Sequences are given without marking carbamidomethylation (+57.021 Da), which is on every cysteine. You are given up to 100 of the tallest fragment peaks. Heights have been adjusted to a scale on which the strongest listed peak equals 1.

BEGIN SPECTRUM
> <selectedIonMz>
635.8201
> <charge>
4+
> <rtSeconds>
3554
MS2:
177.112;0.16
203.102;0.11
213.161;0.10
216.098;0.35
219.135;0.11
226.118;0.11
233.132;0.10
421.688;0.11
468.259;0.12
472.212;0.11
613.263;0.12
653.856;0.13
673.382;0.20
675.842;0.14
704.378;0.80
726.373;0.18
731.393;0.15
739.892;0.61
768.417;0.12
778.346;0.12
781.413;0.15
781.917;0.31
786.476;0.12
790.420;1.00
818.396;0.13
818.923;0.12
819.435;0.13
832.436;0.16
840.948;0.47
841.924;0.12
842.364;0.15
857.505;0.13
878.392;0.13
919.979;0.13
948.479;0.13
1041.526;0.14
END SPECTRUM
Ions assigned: no assignments
Plausible peptides: none found

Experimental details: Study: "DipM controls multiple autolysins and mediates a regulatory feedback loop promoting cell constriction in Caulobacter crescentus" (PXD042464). The analysed material came from Caulobacter vibrioides. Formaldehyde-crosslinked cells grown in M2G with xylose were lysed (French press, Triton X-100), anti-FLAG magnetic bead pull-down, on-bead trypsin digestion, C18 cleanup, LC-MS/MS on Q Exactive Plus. Conditions of this sample: strain: NA1000 derivative; material: cells; extract: anti-FLAG co-immunoprecipitation after formaldehyde crosslinking. Proteins were digested with trypsin. Spectra from Q Exactive Plus, fragmentation method HCD.